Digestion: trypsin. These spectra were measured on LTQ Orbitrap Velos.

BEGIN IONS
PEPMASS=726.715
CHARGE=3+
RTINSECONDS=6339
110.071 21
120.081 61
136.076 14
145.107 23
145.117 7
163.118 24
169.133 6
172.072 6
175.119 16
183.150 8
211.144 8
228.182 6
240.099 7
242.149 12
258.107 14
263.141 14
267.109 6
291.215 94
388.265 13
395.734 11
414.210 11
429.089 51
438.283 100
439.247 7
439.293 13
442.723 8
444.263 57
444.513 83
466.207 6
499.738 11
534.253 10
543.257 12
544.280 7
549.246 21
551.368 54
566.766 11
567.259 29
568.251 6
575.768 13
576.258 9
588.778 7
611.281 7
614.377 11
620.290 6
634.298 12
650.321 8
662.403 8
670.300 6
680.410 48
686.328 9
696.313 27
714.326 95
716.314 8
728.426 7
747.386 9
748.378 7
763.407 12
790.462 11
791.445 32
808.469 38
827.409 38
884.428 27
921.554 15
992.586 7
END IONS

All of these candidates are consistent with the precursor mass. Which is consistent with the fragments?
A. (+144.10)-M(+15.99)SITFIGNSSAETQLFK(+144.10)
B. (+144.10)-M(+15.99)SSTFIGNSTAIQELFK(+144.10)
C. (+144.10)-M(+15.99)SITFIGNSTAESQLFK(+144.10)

Answer: B
Compare the matched b and y ions: 3 for A, 12 for B and 3 for C.

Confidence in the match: secure, 99%
What each peak is: 120.08 imm(F), 145.11 cleaved tag, 172.07 int. GN, 240.10 int. QE-H2O, 242.15 int. IQ, 258.11 int. QE, 291.22 y1+, 395.73 y5-H2O++, 438.28 y2+, 439.29 y2+ isotope, 466.21 b3+, 549.25 b4-H2O+, 551.37 y3+, 567.26 b4+, 650.32 b5-CH4SO+, 662.40 y4-H2O+, 680.41 y4+, 686.33 a5+, 696.31 b5-H2O+, 714.33 b5+, 763.41 b6-CH4SO+, 790.46 y5-H2O+, 791.45 y5-NH3+, 808.47 y5+, 827.41 b6+, 884.43 b7+, 921.55 y6+, 992.59 y7+